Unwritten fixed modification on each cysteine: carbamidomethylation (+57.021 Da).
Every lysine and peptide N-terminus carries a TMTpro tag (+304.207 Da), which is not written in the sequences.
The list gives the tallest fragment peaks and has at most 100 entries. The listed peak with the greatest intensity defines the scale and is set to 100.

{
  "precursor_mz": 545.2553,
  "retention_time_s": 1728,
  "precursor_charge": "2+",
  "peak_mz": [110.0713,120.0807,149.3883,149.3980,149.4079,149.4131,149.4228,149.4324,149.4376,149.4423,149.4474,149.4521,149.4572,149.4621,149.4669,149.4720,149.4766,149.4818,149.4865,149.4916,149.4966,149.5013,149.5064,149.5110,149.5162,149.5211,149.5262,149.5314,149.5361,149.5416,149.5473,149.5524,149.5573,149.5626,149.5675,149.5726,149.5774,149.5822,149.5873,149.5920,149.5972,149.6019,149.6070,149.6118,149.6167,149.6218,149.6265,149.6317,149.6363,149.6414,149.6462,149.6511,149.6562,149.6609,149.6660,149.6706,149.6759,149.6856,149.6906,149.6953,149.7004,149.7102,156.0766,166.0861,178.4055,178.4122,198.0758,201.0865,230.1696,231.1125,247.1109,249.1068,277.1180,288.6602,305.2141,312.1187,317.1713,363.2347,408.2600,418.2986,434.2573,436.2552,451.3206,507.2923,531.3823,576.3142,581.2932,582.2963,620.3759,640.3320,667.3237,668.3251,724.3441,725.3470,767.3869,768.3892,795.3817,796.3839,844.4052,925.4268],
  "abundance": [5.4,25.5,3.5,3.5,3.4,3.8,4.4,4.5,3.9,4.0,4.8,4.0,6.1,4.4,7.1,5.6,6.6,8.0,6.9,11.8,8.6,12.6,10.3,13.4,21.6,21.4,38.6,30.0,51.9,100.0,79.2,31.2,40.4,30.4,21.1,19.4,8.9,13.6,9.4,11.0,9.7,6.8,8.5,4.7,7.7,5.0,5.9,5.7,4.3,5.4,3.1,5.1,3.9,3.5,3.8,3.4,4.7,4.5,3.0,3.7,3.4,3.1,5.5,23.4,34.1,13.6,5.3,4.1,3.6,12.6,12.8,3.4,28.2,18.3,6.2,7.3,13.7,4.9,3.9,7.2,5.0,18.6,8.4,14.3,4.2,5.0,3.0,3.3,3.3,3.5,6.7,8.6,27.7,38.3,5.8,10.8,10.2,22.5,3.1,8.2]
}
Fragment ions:
120.0807  immonium F
166.0861  y1
277.1180  y2-H2O
305.2141  tag ion
408.2600  a1
436.2552  b1
507.2923  b2
667.3237  b3
724.3441  b4
767.3869  a5
795.3817  b5
Putative peptide: MACGAEF (prob. 0.65)
Observed mass: 1088.496 Da

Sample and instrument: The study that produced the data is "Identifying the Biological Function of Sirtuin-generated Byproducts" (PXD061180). The sample was taken from Homo sapiens. Sample details: strain: HCT116; material: cell lysate; extract: soluble fraction after 48-58 °C heat gradient; multiplexed treatments: water control, O-acetyl-ADP-ribose, ADP-ribose, nicotinamide, NAD, AMP (1 mM each). Protein cleavage by trypsin. The instrument in this experiment was Orbitrap Fusion Lumos; ions were fragmented by HCD.